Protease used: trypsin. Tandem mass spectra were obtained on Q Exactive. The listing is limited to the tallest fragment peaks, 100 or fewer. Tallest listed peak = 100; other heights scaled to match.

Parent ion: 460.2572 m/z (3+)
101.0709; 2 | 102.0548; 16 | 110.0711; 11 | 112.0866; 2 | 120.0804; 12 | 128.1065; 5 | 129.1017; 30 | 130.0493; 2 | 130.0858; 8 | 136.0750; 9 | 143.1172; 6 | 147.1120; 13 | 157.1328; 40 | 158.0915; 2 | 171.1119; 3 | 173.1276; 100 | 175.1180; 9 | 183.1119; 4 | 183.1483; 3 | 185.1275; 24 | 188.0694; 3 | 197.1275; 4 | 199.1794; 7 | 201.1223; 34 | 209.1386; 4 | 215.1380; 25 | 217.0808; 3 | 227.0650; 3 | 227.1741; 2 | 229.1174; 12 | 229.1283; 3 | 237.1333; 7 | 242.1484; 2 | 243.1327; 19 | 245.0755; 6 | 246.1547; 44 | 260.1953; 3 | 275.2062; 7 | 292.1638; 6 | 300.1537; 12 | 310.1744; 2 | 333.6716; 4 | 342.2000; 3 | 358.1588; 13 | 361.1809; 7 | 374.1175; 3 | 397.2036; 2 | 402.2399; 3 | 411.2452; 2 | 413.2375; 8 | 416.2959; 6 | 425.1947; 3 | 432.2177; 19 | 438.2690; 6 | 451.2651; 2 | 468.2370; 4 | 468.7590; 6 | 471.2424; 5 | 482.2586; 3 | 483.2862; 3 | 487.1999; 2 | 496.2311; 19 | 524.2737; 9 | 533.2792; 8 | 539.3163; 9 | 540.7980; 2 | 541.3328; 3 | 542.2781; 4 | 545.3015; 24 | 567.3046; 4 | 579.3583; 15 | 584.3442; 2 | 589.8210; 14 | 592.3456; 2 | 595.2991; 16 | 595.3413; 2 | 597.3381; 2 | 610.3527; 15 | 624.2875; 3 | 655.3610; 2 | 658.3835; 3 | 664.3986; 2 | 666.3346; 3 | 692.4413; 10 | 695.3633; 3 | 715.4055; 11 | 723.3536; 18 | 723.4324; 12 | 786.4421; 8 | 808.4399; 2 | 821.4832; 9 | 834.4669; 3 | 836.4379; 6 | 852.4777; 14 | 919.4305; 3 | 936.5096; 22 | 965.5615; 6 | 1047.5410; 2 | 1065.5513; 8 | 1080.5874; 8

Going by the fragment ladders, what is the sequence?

With m/z 460.2572 and charge 3+, the precursor has a neutral mass of 1377.750 Da.

y series, C-terminal end first, starting from the mass of water plus a proton (19.018):
y1 147.1120: +128.0942 = K
y2 260.1953: +113.0833 = L/I
y3 416.2959: +156.1006 = R
y4 579.3583: +163.0624 = Y
y5 692.4413: +113.0830 = L/I
y6 821.4832: +129.0419 = E
y7 936.5096: +115.0264 = D
y8 1065.5513: +129.0417 = E
MH+ - last y ion: 313.21 = residues not identified by this step

Combined: (313.21 Da)EDELYRLK. These steps give only the mass of each gap. Mass does not tell L from I, so L stands for either.

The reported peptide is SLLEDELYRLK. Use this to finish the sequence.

SLL accounts for the 313.21 gap (calc. 313.200).
The whole peptide comes to 1377.750 Da, against 1377.750 measured.

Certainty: confident, 99%
Peak identities:
102.0548: imm E
112.0866: imm R-NH3
129.1017: y1-H2O
130.0858: y1-NH3
136.0750: imm Y
147.1120: y1
173.1276: a2
183.1119: b2-H2O
201.1223: b2
260.1953: y2
358.1588: internal LED
374.1175: internal EDE
402.2399: y6-H2O++
411.2452: y6++
416.2959: y3
468.7590: y7++
471.2424: internal LLED
487.1999: internal LEDE
524.2737: y8-H2O++
533.2792: y8++
579.3583: y4
589.8210: y9++
692.4413: y5
821.4832: y6
936.5096: y7
1047.5410: y8-H2O
1065.5513: y8
Further peaks fit a co-eluting peptide: LALDIEIATYKK, 3+, precursor 459.94. Ions: b2 185.1275, y2 275.2062, b4 413.2375, y3 438.2690, y4 539.3163, y5 610.3527, b6 655.3610, y6 723.4324, y7 852.4777, y8 965.5615, y9 1080.5874